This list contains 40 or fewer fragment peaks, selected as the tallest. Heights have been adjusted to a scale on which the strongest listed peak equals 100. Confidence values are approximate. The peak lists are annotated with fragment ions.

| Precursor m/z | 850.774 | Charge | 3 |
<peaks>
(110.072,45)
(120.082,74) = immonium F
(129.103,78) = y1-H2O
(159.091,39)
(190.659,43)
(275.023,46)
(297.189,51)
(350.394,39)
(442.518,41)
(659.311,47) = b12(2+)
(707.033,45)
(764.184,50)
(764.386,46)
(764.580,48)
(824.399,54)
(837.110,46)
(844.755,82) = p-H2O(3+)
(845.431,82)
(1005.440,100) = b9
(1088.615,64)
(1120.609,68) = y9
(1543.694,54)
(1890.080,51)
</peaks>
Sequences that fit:
1. EARAEGFEDIAQLFEEVARIEK (about even)

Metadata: Origin (species): Acididesulfobacillus acetoxydans. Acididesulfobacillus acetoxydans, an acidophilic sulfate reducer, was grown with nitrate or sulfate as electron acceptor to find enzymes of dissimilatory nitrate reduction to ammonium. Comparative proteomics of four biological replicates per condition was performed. The enzyme used for digestion was trypsin. Tandem mass spectra were obtained on Orbitrap Exploris 480 by means of HCD fragmentation.